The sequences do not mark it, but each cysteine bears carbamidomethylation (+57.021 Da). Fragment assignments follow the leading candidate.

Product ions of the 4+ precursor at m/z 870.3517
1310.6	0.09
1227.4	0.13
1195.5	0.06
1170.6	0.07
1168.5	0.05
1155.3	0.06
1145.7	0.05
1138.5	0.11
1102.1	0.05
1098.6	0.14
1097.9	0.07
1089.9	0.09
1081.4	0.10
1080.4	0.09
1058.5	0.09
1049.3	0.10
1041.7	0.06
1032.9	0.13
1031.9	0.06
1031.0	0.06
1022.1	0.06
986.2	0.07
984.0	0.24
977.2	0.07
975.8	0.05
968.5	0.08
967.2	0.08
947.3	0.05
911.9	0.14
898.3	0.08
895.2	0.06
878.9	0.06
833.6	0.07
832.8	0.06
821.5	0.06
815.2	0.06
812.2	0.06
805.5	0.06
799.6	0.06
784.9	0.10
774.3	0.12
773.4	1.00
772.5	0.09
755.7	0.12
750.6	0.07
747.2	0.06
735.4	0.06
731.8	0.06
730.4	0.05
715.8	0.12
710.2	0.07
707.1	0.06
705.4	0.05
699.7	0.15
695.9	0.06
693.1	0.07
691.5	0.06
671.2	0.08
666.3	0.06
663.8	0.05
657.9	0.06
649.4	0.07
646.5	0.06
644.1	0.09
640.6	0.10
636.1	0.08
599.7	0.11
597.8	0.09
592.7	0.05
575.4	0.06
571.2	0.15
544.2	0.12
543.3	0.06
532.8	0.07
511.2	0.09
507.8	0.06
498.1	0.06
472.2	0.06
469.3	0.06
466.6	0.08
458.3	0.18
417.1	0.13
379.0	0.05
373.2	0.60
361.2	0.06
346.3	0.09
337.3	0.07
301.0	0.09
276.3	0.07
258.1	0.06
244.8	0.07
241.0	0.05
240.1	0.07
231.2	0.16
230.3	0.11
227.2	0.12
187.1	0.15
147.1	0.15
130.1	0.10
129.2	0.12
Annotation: 147.1 (y1 +K), 276.3 (y2 +E), 373.2 (y3 +P), 1058.5 (y9), 715.8 (y13++), 984.0 (y18++), 1227.4 (y22++), 187.1 (b2 +AD), 417.1 (b4 +DD), 1155.3 (b10), 129.2 (y1-H2O), 258.1 (y2-H2O), 898.3 (y16++ or b24+++)
Best hit: ADDDVS[Phospho]NNDEEVENGLDHGNSNDRNNADPEK [98%]
Mods: phosphorylation on S6
Chemical formula: C131H201N44O66P
Theoretical neutral mass: 3477.3462 Da
Precursor mass error: +9.0 ppm
Share of listed intensity explained: 20%
Backbone bonds with an ion: 10 of 30
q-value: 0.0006
Species: Saccharomyces cerevisiae
Measured neutral mass: 3477.378 Da

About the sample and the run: The biological source of the sample is Saccharomyces cerevisiae. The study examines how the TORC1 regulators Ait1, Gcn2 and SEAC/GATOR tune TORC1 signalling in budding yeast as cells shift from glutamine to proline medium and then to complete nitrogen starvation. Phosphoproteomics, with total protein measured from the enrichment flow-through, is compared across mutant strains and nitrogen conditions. The proteins were cleaved with trypsin. Tandem mass spectra were obtained on Orbitrap Fusion Lumos. Fragment masses are of low resolution, good to about 0.5 m/z.